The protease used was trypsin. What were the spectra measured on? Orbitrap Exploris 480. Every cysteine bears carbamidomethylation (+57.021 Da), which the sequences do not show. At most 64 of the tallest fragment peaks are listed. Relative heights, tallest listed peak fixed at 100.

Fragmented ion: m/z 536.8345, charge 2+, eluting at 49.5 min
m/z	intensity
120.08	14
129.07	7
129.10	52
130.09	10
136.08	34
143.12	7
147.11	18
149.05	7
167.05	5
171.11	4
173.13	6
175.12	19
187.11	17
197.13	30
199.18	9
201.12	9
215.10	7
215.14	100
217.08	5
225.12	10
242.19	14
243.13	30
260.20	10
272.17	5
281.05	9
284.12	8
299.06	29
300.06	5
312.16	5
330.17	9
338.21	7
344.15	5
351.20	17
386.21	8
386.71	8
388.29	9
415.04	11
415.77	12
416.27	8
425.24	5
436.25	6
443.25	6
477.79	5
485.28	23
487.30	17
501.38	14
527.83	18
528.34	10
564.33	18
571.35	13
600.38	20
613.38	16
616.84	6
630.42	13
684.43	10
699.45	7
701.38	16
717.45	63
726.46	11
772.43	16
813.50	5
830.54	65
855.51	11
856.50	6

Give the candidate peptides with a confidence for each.
EILSELKLK (prob. 0.99)

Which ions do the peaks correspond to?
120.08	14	none
129.07	7	none
129.10	52	y1-H2O
130.09	10	y1-NH3
136.08	34	none
143.12	7	none
147.11	18	y1
149.05	7	none
167.05	5	none
171.11	4	none
173.13	6	int LS-CO
175.12	19	none
187.11	17	none
197.13	30	none
199.18	9	none
201.12	9	int LS
215.10	7	none
215.14	100	a2
217.08	5	int SE
225.12	10	b2-H2O
242.19	14	y2-H2O
243.13	30	b2
260.20	10	y2
272.17	5	none
281.05	9	none
284.12	8	none
299.06	29	none
300.06	5	none
312.16	5	int LSE-H2O
330.17	9	int LSE
338.21	7	b3-H2O
344.15	5	none
351.20	17	none
386.21	8	none
386.71	8	none
388.29	9	y3
415.04	11	none
415.77	12	y7 2+
416.27	8	none
425.24	5	b4-H2O
436.25	6	none
443.25	6	b4
477.79	5	none
485.28	23	none
487.30	17	none
501.38	14	y4
527.83	18	prec-H2O 2+
528.34	10	none
564.33	18	none
571.35	13	none
600.38	20	none
613.38	16	none
616.84	6	none
630.42	13	y5
684.43	10	none
699.45	7	none
701.38	16	none
717.45	63	y6
726.46	11	none
772.43	16	none
813.50	5	y7-NH3
830.54	65	y7
855.51	11	none
856.50	6	none

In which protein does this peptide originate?
Vitellogenin domain-containing protein (apobb.1, A0A8C4GX89), residues 3511 to 3519.

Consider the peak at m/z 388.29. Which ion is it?
Identity of m/z 388.29: y3 - the last 3 residues (KLK), charge 1+.

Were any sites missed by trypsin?
1 skipped, after K7.